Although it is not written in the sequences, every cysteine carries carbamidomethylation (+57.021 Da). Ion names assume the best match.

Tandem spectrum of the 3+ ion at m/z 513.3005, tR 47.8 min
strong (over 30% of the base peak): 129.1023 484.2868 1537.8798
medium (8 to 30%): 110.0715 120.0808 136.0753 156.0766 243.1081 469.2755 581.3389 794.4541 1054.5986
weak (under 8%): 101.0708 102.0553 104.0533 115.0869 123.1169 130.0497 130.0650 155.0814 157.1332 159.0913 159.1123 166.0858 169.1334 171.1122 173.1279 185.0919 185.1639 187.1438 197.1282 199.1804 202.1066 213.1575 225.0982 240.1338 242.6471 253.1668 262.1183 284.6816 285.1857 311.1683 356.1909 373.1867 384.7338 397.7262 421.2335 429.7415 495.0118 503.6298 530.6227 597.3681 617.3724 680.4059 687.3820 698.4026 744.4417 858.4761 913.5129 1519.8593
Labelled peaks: imm(H) at 110.07; imm(F) at 120.08; y1 at 156.08; int(PV-CO) at 169.13; int(PV) at 197.13; y2-H2O at 225.10; b4 2+ at 242.65; y2 at 243.11; b2-NH3 at 253.17; int(NF) at 262.12; int(PVN) at 311.17; y3 at 356.19; b7 2+ at 397.73; y7-NH3 2+ at 421.23; y7 2+ at 429.74; y4 at 469.28; b4 at 484.29; b5 at 581.34; y5 at 597.37; b6 at 680.41; y6 at 744.44; b7 at 794.45; y7 at 858.48; y9 at 1054.60; parent at 1537.88
Proposed peptide: LRVDPVNFKLLSH
Est. probability: 0.99
Modifications: none | Elemental formula: C71H116N20O18 | Theoretical neutral mass: 1536.8776 Da | Mass error: +1.3 ppm | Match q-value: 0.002 | Observed mass: 1536.880 Da

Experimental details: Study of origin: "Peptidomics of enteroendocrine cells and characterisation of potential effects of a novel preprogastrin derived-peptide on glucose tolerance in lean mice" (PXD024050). The origin of the sample is Mus musculus. Data were acquired on peptides that had not been treated with a protease. The instrument in this experiment was Q Exactive.